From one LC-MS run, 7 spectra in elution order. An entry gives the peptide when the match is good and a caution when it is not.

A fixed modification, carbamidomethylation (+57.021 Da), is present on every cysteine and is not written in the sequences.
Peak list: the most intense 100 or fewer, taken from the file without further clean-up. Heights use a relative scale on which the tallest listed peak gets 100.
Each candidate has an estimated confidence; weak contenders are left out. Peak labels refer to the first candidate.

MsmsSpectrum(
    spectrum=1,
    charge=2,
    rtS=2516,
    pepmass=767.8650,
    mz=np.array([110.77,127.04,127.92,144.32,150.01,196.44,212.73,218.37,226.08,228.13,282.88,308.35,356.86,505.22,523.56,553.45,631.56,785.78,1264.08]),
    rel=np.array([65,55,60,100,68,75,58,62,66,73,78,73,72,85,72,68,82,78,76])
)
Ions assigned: 228.13 b(2) | 505.22 y(4)
Proposed peptides:
* LNSSSEELGLNDEK (prob. 60%)

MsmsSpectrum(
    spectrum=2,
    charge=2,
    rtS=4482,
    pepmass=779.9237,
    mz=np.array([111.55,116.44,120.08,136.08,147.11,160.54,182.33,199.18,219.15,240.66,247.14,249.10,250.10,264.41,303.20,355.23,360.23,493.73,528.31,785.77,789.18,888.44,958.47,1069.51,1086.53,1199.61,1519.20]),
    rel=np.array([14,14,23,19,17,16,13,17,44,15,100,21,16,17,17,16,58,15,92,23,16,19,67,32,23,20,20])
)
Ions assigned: 120.08 immonium F | 147.11 y(1) | 219.15 a(2) | 247.14 b(2) | 303.20 y(3) | 355.23 int LIQ | 360.23 b(3) | 528.31 y(5) | 958.47 y(9) | 1069.51 y(10)-17 | 1086.53 y(10) | 1199.61 y(11)
Proposed peptides:
* VFLIQACQAPQGVK (prob. 99%)
PTMs: only the fixed ones | Precursor mass error: -0.6 ppm | Share of listed intensity explained: 67% | Cleavages seen: 7 of 13 | Residues the ladder does not order: V1-F2, A6-A9, P10-Q11, G12-V13

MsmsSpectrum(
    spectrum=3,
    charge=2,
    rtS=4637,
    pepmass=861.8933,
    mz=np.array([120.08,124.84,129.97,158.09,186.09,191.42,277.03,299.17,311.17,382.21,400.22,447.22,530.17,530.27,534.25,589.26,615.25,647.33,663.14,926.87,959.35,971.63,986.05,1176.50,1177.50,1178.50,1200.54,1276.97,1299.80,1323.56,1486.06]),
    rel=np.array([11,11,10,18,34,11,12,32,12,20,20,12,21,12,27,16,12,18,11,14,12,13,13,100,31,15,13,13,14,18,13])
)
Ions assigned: 120.08 immonium F | 158.09 a(2) | 186.09 b(2) | 299.17 b(3) | 382.21 b(4)-18 | 400.22 b(4) | 447.22 y(4) | 530.17 int PDDSD | 534.25 y(5) | 647.33 y(6) | 1176.50 y(11) | 1177.50 y(11) 13C | 1178.50 y(11) 13C2 | 1323.56 y(12)
Proposed peptides:
* NALTFPDDSDISNDAK (prob. 90%)
PTMs: none | Precursor mass error: -1.4 ppm | Share of listed intensity explained: 64% | Cleavages seen: 7 of 15 | Residues the ladder does not order: N1-A2, P6-D10, N13-K16

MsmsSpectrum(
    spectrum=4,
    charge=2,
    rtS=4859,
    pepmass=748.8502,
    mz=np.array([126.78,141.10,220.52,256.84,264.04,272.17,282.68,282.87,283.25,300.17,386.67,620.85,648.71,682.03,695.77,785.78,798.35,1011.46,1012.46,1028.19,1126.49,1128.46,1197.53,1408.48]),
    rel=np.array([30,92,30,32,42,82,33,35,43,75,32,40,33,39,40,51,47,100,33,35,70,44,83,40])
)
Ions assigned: 272.17 a(2) | 300.17 b(2) | 798.35 y(6) | 1011.46 y(9) | 1012.46 y(9) 13C | 1126.49 y(10) | 1197.53 y(11)
Proposed peptides:
* LWADGGVQSCFTR (prob. 90%)
PTMs: only the fixed ones | Precursor mass error: -1.3 ppm | Share of listed intensity explained: 42% | Cleavages seen: 4 of 12 | Residues the ladder does not order: L1-W2, G5-V7, Q8-R13

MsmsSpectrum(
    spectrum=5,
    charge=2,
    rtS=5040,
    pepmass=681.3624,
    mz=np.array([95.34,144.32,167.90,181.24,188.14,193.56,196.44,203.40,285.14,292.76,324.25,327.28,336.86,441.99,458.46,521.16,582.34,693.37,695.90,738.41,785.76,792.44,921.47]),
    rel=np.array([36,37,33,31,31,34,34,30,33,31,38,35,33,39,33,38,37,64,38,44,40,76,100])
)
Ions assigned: 693.37 y(6) | 792.44 y(7) | 921.47 y(8)
Proposed peptides:
* VGGNIEVLGFNSR (prob. 90%)
PTMs: none | Precursor mass error: +0.2 ppm | Share of listed intensity explained: 25% | Cleavages seen: 3 of 12 | Residues the ladder does not order: V1-I5, L8-R13

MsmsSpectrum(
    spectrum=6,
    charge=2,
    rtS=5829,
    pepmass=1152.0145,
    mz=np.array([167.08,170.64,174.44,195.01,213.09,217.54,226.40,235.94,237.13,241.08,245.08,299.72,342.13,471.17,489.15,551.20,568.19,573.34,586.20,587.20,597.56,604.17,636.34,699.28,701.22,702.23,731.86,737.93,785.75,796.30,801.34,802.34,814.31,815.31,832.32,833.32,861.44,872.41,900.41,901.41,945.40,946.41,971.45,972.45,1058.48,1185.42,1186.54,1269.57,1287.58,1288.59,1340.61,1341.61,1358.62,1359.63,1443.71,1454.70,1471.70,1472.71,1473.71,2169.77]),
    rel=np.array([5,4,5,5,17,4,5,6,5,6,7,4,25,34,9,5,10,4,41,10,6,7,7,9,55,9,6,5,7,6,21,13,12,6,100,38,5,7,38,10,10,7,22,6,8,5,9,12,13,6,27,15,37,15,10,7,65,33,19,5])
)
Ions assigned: 213.09 int PD | 237.13 int HV | 245.08 int DE | 342.13 int PDE | 471.17 int PDEE | 489.15 int DEED | 551.20 b(4) | 586.20 int PDEED | 587.20 int PDEED 13C | 701.22 int PDEEDD | 702.23 int PDEEDD 13C | 801.34 b(6) | 802.34 b(6) 13C | 814.31 y(7)-18 | 815.31 y(7)-18 13C | 832.32 y(7) | 833.32 y(7) 13C | 872.41 a(7) | 900.41 b(7) | 901.41 b(7) 13C | 945.40 y(8) | 971.45 b(8) | 972.45 b(8) 13C | 1058.48 b(9) | 1186.54 b(10) | 1269.57 b(11)-18 | 1287.58 b(11) | 1288.59 b(11) 13C | 1340.61 b(12)-18 | 1341.61 b(12)-18 13C | 1358.62 b(12) | 1359.63 b(12) 13C | 1443.71 a(13) | 1471.70 b(13) | 1472.71 b(13) 13C | 1473.71 b(13) 13C2
Proposed peptides:
* YEEELHVASQTALPDEEDDL (prob. 90%)
PTMs: none | Precursor mass error: +0.9 ppm | Share of listed intensity explained: 85% | Cleavages seen: 9 of 19 | Residues the ladder does not order: Y1-E4, L5-H6, P14-L20

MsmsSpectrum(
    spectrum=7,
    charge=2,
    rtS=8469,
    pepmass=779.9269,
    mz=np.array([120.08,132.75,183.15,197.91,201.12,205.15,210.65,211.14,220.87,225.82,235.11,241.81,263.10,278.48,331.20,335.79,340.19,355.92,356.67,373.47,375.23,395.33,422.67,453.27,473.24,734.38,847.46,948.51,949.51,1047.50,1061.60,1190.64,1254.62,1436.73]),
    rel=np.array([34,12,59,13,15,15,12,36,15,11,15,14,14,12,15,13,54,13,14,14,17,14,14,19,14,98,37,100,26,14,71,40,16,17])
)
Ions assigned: 120.08 immonium F | 183.15 int PL-28 | 201.12 int LS | 211.14 int PL | 235.11 int FD-28 | 263.10 int FD | 340.19 int PLE | 375.23 y(3) | 453.27 int PLEI | 473.24 y(4)-17 | 734.38 y(6) | 847.46 y(7) | 948.51 y(8) | 949.51 y(8) 13C | 1061.60 y(9) | 1190.64 y(10)
Proposed peptides:
* GTPLEITLPFDLSR (prob. 90%)
PTMs: none | Precursor mass error: -0.6 ppm | Share of listed intensity explained: 72% | Cleavages seen: 6 of 13 | Residues the ladder does not order: G1-L4, P9-D11, L12-R14

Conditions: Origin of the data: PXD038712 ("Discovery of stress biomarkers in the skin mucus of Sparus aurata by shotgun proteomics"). The sample under study is from Sparus aurata. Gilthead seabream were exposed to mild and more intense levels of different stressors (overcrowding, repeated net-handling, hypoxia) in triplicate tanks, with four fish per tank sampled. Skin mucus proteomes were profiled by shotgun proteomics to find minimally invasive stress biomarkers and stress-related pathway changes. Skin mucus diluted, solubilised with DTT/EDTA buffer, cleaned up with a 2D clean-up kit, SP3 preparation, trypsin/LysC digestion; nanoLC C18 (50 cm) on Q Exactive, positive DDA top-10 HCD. Conditions of this sample: material: skin mucus; treatment: hypoxia. The protease used was trypsin. Recorded on Q Exactive.